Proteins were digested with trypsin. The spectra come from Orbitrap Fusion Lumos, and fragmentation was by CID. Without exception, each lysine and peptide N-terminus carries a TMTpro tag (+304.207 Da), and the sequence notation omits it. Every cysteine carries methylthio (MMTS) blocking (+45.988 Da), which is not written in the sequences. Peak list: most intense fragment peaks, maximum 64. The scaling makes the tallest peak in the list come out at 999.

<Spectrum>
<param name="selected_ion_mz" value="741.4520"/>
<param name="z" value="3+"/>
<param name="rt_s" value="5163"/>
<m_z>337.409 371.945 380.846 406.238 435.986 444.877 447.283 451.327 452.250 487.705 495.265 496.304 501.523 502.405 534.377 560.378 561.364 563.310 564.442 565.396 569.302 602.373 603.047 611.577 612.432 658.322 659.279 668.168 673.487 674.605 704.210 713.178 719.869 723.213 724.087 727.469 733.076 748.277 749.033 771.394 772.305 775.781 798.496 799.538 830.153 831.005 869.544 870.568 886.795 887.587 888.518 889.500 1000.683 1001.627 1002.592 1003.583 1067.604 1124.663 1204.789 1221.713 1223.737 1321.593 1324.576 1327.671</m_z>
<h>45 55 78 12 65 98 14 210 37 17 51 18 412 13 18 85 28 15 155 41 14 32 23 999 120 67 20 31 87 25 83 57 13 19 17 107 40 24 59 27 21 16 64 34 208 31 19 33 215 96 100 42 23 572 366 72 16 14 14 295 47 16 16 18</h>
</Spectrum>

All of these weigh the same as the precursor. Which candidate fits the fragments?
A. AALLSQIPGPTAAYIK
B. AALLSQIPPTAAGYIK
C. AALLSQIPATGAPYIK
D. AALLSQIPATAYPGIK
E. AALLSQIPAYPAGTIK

The answer is A.

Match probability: 0.99
Peak labels:
* 451.33 = y1
* 727.47 = y3
* 798.50 = y4
* 869.54 = y5
* 1067.60 = y7
* 1124.66 = y8
* 1221.71 = y9
* 447.28 = b2
* 560.38 = b3
* 888.52 = b6
* 1001.63 = b7
* 602.37 = y9-H2O^2
* 870.57 = b6-H2O